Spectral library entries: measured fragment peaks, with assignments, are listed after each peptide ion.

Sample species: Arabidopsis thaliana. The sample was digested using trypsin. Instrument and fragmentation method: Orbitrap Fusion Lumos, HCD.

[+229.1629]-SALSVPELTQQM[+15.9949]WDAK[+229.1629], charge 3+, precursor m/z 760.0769
110.071(33)
120.081(51)
159.092(59) (W immonium)
178.306(135)
178.316(100)
195.077(32)
199.108(55) (int(PE-CO))
212.103(32) (int(TQ-H2O))
227.102(166) (int(PE))
230.113(63) (int(TQ))
230.170(145) (intact tag)
248.180(38)
257.125(59) (int(QQ))
276.102(42) (int(QM[+15.9949]))
315.130(44)
340.187(95) (int(PEL))
376.276(323) (y1+)
387.133(37)
388.240(57) (b2+)
423.224(127)
447.313(415) (y2+)
473.328(38) (a3+)
501.324(117) (b3+)
503.256(75) (y6-H2O++)
562.340(440) (y3+)
564.336(67)
567.285(37) (y7-H2O++)
569.294(54) (int(PELTQ))
570.346(125) (b4-H2O+)
588.356(482) (b4+)
595.349(30)
641.419(48)
658.429(30)
659.429(164) (a5+)
669.414(256) (b5-H2O+)
683.882(30)
686.422(43)
687.425(1000) (b5+)
692.390(61)
697.352(51) (int(PELTQQ))
738.744(49) (p-CH4SO+++)
747.418(39)
748.347(32)
748.420(469) (y4+)
749.487(37)
813.450(39)
831.457(171) (y5-CH4SO+)
885.525(53) (a7+)
895.455(132) (y5+)
913.520(419) (b7+)
942.490(68)
959.512(90) (y6-CH4SO+)
1006.495(37) (y6-NH3+)
1023.513(77) (y6+)
1026.603(130) (b8+)
1060.531(65)
1070.546(41)
1087.572(50) (y7-CH4SO+)
1109.639(43) (b9-H2O+)
1127.651(104) (b9+)
1151.578(33) (y7+)
1188.623(49) (y8-CH4SO+)
1190.595(32)
1255.715(41) (b10+)
Estimated confidence: 99%